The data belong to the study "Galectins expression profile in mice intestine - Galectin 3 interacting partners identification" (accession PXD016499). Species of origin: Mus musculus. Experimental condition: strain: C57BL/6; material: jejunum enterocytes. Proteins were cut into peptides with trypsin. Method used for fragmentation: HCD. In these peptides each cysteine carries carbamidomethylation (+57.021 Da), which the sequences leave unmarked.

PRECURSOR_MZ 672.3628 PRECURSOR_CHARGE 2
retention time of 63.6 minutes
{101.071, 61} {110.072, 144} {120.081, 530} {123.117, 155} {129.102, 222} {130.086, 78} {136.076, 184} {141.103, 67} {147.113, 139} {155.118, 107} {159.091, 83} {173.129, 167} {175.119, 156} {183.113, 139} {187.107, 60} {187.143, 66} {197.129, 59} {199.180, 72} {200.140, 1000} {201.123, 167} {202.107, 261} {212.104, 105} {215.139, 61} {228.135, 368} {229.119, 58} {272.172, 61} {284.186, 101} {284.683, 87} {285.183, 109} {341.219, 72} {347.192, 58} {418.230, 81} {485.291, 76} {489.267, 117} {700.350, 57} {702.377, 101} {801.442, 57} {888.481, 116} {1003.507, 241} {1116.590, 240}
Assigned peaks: 147.113 y1 +K, 347.192 y3 +AE, 418.230 y4 +A, 489.267 y5 +A, 702.377 y7 +NV, 801.442 y8 +V, 888.481 y9 +S, 1003.507 y10 +D, 1116.590 y11 +L, 228.135 b2 +NI, 341.219 b3 +L, 129.102 y1-H2O, 130.086 y1-NH3, 200.140 a2, 187.107 internal-SV, 201.123 internal-LD-CO, 229.119 internal-LD
Interpretation: NILDSVNVAAAEK, confident, 99%
Chemical formula: C57H98N16O21 | Monoisotopic mass: 1342.7092 Da | Intensity explained: 52% | Cleavages seen: 9 of 12 | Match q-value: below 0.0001 | Source protein: Mitofusin-1 (Mfn1, Q811U4) | Protein positions: 353-365 | Observed mass: 1342.711 Da